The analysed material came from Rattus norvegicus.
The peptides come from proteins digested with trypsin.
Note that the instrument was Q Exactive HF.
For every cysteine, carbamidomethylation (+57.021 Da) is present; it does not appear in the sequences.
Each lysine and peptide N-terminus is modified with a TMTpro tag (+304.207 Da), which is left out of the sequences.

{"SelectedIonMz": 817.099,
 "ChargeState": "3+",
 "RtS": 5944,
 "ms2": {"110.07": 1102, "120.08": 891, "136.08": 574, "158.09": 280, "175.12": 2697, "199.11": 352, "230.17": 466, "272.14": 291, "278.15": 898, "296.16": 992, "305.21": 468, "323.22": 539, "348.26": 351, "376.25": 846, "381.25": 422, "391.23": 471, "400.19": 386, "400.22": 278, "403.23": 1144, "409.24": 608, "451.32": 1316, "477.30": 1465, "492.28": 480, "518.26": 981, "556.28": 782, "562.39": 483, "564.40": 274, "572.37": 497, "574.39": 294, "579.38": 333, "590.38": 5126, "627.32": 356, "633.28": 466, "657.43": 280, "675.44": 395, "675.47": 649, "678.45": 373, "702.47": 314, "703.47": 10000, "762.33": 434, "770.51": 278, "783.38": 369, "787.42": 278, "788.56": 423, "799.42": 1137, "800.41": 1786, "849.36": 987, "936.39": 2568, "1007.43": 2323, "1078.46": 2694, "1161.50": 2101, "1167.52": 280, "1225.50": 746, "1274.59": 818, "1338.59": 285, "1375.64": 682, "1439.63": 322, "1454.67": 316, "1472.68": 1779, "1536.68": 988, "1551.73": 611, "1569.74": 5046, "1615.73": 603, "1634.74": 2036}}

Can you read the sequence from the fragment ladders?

The precursor's neutral mass is 2448.275 Da, given m/z 817.099 and charge 3+.

Take water plus a proton (19.018) as the start and read the y series from the C-terminus:
y1 175.12: +156.10 = R
y3 403.23: +228.11 = a gap that fits D + L/I, or E + V, or M + P (order open)
y4 518.26: +115.03 = D
y5 633.28: +115.02 = D
y6 762.33: +129.05 = E
y7 849.36: +87.03 = S
y8 936.39: +87.03 = S
y9 1007.43: +71.04 = A
y10 1078.46: +71.03 = A
y11 1225.50: +147.04 = M(+15.99)
y12 1338.59: +113.09 = L/I
y13 1439.63: +101.04 = T
y14 1536.68: +97.05 = P
Going from the last y ion to the whole peptide (MH+): 912.60 = a gap, left open

b series, reading in from the N-terminus, initial value a proton (1.007):
b1 376.25: +375.24 = A with the terminal +304.21
b2 477.30: +101.05 = T
b3 590.38: +113.08 = L/I
b4 703.47: +113.09 = L/I

From b 703.47, y 1536.68 and the neutral mass: 210.14 = a gap that fits L/I + P (order open)

Putting the steps together: ATLL(210.14 Da)PTLM(+15.99)AASSEDD(228.11 Da)R. This is not a full sequence. Leu and Ile weigh the same, so both are written L.

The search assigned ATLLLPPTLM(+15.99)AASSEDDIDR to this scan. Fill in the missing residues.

- LP: calculated 210.137, observed 210.14
- ID: calculated 228.111, observed 228.11
Its calculated mass is 2448.274 Da, and the precursor gives 2448.275.

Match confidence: almost certain, 99%
Interpreted peaks: 158.09 y1-17, 175.12 y1, 199.11 int(PT), 272.14 y2-18, 278.15 int(PPT-18), 296.16 int(PPT), 305.21 intact tag, 348.26 a1, 376.25 b1, 403.23 y3, 409.24 int(LPPT), 477.30 b2, 518.26 y4, 556.28 int(PPTLM(+15.99)), 562.39 a3, 572.37 b3-18, 590.38 b3, 627.32 int(PPTLM(+15.99)A), 633.28 y5, 675.47 a4, 703.47 b4, 762.33 y6, 849.36 y7, 936.39 y8, 1007.43 y9, 1078.46 y10, 1161.50 y11-64, 1225.50 y11, 1274.59 y12-64, 1338.59 y12, 1375.64 y13-64, 1439.63 y13, 1472.68 y14-64, 1536.68 y14, 1569.74 y15-64, 1615.73 y15-18